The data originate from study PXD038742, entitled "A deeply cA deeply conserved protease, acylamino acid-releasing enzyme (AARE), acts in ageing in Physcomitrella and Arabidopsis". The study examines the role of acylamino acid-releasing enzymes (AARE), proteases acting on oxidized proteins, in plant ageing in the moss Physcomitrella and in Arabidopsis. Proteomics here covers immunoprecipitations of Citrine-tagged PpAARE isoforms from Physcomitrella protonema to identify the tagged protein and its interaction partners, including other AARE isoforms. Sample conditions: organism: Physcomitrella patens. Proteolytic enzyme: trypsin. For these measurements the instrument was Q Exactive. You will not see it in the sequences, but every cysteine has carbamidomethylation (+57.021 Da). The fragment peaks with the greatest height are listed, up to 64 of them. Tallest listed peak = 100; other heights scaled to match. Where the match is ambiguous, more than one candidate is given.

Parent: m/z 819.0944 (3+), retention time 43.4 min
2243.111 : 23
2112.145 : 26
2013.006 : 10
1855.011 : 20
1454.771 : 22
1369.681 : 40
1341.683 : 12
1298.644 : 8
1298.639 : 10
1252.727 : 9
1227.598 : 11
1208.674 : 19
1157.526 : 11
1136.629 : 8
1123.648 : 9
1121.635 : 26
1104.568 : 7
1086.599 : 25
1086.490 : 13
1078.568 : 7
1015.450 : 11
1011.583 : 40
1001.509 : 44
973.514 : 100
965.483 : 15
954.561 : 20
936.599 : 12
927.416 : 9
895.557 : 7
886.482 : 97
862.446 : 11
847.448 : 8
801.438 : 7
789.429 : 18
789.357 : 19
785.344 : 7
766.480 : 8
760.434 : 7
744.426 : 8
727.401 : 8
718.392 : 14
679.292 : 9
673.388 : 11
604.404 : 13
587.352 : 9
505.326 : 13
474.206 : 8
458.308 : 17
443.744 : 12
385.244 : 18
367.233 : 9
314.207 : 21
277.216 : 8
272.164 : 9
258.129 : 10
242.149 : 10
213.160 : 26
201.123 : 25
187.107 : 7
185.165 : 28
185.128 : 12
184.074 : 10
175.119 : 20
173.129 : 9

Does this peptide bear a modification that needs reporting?
No.

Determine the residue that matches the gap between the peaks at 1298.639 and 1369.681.
Observed 71.042, residue mass 71.037, matched to alanine (A).

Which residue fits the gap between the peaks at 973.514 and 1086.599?
Delta = 113.085; match: leucine or isoleucine (L/I) (residue mass 113.084).

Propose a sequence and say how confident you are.
IVMVSAREDPEAAISPAMEGLLR
Certainty: near certain, 99%

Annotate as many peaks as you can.
973.514: y9
886.482: b8
1001.509: b9
1369.681: b13
185.165: a2
213.160: b2
1086.599: y10
201.123: int IS
2243.111: y21
1454.771: y14
175.119: y1
789.429: y7
458.308: y4
718.392: y6
1341.683: a13
185.128: int AI
443.744: b8++
1227.598: b11
2013.006: y19
1298.639: b12
173.129: int IS-CO
587.352: y5
187.107: int VS

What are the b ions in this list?
b2, b8, b9, b11, b12 and b13.

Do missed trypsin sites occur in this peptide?
Number missed: 1, directly after R7.